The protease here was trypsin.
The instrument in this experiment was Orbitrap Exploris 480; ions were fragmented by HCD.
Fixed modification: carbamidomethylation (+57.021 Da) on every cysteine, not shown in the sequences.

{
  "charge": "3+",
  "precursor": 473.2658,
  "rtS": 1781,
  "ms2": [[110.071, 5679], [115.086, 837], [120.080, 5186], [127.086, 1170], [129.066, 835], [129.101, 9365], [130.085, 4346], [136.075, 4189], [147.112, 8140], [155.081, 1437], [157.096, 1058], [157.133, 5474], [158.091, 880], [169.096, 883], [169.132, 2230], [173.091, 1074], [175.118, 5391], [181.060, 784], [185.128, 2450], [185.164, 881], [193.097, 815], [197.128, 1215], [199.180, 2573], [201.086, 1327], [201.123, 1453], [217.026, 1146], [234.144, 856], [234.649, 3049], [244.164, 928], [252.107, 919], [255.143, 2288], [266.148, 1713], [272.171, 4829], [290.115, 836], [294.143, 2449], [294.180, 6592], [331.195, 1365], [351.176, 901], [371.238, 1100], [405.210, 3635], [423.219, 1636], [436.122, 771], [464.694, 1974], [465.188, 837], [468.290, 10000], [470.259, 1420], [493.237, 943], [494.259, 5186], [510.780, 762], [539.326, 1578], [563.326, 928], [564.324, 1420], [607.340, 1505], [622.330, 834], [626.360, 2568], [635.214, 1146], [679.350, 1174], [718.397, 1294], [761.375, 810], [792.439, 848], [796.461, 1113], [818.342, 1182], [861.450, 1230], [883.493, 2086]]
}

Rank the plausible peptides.
1. ALVNHSGLSAPVPR (confidence 99%)

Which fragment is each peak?
175.12	y1
272.17	y2
371.24	y3
468.29	y4
234.65	y4++
539.33	y5
626.36	y6
796.46	y8
883.49	y9
510.78	y10++
185.13	b2
622.33	b6
679.35	b7
792.44	b8
158.09	y1-NH3
255.14	y2-NH3
861.45	b9-H2O
157.13	a2
294.18	internal PVP
351.18	internal VNH
110.07	immonium H